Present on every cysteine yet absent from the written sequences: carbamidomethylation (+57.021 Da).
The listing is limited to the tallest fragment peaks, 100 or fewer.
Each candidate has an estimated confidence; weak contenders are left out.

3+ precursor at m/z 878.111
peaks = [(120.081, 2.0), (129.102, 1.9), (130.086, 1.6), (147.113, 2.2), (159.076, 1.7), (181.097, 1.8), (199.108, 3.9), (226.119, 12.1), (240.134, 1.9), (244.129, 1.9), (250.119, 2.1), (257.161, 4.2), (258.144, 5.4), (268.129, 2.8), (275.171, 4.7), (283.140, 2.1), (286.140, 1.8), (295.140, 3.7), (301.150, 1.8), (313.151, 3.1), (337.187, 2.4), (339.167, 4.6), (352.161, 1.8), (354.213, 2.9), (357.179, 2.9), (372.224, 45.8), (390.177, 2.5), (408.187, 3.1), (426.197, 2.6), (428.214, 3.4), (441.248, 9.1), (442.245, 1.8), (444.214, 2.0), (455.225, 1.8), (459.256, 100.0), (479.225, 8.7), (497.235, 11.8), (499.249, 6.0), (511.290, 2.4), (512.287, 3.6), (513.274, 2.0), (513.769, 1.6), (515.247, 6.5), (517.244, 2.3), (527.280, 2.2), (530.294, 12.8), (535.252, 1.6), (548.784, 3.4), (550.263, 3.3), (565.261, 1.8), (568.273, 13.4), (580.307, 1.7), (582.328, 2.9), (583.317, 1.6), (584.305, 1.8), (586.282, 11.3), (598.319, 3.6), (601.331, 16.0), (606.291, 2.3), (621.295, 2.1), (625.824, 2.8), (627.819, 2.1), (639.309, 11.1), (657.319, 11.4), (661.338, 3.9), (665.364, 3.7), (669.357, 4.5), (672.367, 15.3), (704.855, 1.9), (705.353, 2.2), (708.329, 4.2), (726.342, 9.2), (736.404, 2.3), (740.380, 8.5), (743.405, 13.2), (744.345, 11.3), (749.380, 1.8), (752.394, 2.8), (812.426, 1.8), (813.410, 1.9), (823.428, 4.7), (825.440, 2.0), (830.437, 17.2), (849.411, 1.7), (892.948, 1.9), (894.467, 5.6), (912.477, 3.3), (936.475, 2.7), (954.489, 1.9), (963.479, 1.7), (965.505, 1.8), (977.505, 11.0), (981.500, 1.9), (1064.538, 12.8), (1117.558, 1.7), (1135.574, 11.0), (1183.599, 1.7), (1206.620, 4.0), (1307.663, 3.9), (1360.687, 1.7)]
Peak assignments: 147.113 [y1 +K] | 275.171 [y2 +Q] | 372.224 [y3 +P] | 459.256 [y4 +S] | 530.294 [y5 +A] | 601.331 [y6 +A] | 672.367 [y7 +A] | 743.405 [y8 +A] | 830.437 [y9 +S] | 977.505 [y10 +F] | 1064.538 [y11 +S] | 1135.574 [y12 +A] | 1206.620 [y13 +A] | 1307.663 [y14 +T] | 159.076 [b2 +SA] | 357.179 [b4 +PT] | 444.214 [b5 +S] | 515.247 [b6 +A] | 586.282 [b7 +A] | 657.319 [b8 +A] | 744.345 [b9 +S] | 954.489 [b11 +PL] | 1183.599 [b14 +SAA] | 129.102 [y1-H2O] | 130.086 [y1-NH3] | 257.161 [y2-H2O] | 258.144 [y2-NH3] | 354.213 [y3-H2O] | 441.248 [y4-H2O] | 512.287 [y5-H2O] | 583.317 [y6-H2O] | 584.305 [y6-NH3] | 812.426 [y9-H2O] | 813.410 [y9-NH3] | 1117.558 [y12-H2O] | 1360.687 [y15-H2O] | 339.167 [b4-H2O] | 426.197 [b5-H2O] | 497.235 [b6-H2O] | 568.273 [b7-H2O] | 639.309 [b8-H2O] | 726.342 [b9-H2O] | 936.475 [b11-H2O] | 181.097 [int(PT-H2O)] | 199.108 [int(PT)] | 226.119 [int(PQ)] | 244.129 [int(AAT)] | 268.129 [int(PTS-H2O)] | 286.140 [int(PTS)] | 295.140 [int(SPQ-H2O)] | 301.150 [int(SAAA)] | 313.151 [int(SPQ)] | 428.214 [int(PTSAA)] | 499.249 [int(PTSAAA)] | 511.290 [int(PLSAAA)] | 120.081 [imm(F)]
Assignment: SAPTSAAASPLSAAAATAASFSAAAASPQK
Assignment confidence: firm, 99%
Could also be: none
Formula: C112H182N32O41
Explained intensity: 79%
Backbone bonds with an ion: 23 of 29
Protein match: Akirin-2 (AKIRIN2, Q53H80)
Organism: Homo sapiens
Order not fixed by the main ion series: S1-A2, P3-T4, P10-L11, S12-A14

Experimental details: Species sampled: Homo sapiens. Which fragmentation method? HCD.